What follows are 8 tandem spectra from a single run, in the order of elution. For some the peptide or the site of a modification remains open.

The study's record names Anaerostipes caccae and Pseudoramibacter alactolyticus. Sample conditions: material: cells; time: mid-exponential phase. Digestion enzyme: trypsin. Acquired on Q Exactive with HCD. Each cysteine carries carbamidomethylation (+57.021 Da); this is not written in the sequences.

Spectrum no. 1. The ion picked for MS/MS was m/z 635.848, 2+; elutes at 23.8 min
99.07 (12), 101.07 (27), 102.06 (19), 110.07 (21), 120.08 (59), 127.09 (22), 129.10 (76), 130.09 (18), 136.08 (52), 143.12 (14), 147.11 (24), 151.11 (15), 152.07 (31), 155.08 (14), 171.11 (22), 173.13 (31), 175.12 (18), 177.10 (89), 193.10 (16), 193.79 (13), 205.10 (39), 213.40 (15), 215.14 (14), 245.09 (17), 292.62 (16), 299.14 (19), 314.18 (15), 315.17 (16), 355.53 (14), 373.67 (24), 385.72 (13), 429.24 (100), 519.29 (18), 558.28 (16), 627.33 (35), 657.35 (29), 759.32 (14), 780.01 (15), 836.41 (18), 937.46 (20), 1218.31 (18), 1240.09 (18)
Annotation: none made
Rank 1: no reliable match
Neutral mass: 1269.681 Da

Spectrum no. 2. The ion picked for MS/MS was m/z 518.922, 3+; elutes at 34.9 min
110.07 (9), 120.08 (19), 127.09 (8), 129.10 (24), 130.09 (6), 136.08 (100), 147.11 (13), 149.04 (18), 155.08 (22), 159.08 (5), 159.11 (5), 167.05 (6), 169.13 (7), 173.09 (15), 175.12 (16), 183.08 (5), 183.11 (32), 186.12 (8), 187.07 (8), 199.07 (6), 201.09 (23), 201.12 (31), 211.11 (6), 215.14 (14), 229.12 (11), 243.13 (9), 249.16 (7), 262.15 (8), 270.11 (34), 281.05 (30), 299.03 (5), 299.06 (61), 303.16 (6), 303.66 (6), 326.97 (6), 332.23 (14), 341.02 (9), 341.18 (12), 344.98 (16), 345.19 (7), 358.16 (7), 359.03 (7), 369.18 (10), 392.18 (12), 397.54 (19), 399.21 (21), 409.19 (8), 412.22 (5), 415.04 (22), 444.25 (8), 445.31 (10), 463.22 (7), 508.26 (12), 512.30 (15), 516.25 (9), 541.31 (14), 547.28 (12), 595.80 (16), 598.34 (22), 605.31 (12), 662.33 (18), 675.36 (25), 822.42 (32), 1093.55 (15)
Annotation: none made
Rank 1: unassigned
Neutral mass: 1553.744 Da

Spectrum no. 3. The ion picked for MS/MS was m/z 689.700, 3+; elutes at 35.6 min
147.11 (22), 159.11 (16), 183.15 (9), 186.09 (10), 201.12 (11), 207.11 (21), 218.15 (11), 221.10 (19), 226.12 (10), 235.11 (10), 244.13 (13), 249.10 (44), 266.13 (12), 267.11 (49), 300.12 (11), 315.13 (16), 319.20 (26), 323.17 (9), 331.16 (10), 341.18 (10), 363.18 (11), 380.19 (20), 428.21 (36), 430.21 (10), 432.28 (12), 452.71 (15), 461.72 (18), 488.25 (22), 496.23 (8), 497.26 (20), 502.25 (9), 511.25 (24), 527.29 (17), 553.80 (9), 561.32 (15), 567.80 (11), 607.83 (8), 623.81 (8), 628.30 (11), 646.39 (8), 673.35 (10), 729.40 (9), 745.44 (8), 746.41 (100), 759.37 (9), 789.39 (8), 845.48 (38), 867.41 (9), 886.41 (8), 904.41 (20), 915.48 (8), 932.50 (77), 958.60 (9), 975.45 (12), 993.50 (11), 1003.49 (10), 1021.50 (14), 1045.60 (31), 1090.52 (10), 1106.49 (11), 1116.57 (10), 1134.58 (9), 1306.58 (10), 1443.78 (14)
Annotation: none made
Rank 1: none found
Neutral mass: 2066.078 Da

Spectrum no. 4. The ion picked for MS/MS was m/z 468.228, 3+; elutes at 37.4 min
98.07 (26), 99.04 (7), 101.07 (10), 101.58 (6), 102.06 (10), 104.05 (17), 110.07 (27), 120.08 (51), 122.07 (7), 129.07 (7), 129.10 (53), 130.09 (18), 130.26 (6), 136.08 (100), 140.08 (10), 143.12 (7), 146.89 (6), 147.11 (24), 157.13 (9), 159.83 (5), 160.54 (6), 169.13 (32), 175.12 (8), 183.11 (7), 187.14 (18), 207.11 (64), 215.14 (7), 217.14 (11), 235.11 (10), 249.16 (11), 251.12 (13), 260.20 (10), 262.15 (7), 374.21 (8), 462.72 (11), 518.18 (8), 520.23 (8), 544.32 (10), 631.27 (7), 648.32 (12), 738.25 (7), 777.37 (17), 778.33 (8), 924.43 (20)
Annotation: 104.05 imm. M, 110.07 imm. H, 120.08 imm. F, 129.10 y1-H2O+, 130.09 y1-NH3+, 136.08 imm. Y, 147.11 y1+, 207.11 a2+, 235.11 b2+, 260.20 y2+, 462.72 y7++, 777.37 y6+, 924.43 y7+
Rank 1: AYLMFGCHYLK [leaning]
Neutral mass: 1401.662 Da

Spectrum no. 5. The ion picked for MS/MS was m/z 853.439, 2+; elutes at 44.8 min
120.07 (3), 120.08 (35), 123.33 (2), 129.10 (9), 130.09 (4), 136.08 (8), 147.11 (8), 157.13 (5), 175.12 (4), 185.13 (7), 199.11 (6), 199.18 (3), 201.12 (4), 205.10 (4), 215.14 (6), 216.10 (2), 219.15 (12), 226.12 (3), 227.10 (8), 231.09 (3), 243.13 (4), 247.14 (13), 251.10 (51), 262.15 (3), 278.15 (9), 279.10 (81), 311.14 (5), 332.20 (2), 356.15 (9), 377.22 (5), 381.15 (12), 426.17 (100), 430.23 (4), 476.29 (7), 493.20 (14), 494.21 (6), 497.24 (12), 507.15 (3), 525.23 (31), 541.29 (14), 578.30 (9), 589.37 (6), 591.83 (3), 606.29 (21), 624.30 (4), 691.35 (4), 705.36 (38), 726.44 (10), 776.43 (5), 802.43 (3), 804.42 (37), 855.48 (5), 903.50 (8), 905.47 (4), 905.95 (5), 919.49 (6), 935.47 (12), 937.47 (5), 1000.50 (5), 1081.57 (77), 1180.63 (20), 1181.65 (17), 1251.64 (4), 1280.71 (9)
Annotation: none made
Rank 1: unassigned
Neutral mass: 1704.863 Da

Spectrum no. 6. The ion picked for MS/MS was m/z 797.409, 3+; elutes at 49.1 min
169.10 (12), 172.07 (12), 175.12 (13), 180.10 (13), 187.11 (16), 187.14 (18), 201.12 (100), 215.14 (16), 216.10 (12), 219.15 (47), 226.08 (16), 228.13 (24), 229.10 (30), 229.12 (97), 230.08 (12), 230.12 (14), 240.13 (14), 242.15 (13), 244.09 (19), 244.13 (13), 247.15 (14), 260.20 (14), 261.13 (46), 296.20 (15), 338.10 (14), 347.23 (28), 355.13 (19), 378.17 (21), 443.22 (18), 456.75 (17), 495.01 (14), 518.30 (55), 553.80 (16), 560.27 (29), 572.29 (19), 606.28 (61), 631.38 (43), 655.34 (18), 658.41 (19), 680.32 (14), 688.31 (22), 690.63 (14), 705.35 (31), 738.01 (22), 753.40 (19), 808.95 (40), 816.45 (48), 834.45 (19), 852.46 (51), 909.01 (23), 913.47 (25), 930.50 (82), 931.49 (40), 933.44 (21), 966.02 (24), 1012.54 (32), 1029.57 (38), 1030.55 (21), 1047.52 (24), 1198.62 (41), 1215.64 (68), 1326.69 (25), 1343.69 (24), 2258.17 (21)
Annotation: 216.10 a2+, 226.08 b2-H2O+, 244.09 b2+, 260.20 y2+, 347.23 y3+, 355.13 b3-H2O+, 658.41 y12++, 808.95 y15++, 852.46 y16++, 909.01 y17++, 966.02 y18++
Rank 1: ENESNLSGEDIREGLTSVISIK [fairly confident]
Mods: none
Share of listed intensity explained: 15%
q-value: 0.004
Protein match: DNA gyrase subunit B (gyrB, B0MGR6)
Position in protein: 309-330
Protein's organism: Anaerostipes caccae
Neutral mass: 2389.205 Da

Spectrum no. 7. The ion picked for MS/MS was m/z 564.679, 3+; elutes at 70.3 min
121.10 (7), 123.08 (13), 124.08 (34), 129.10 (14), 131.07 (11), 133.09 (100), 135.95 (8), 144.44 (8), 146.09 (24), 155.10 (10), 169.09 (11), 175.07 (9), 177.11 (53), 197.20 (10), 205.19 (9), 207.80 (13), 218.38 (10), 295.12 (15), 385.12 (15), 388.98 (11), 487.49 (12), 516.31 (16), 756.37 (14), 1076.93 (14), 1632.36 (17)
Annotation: none made
Rank 1: no peptide assigned
Neutral mass: 1691.015 Da

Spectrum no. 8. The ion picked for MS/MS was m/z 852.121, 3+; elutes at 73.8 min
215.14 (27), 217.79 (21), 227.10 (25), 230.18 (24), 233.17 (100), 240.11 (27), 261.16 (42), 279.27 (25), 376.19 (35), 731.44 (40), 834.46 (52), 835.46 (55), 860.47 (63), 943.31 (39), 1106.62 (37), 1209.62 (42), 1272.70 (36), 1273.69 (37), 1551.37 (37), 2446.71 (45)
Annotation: none made
Rank 1: no peptide assigned
Neutral mass: 2553.341 Da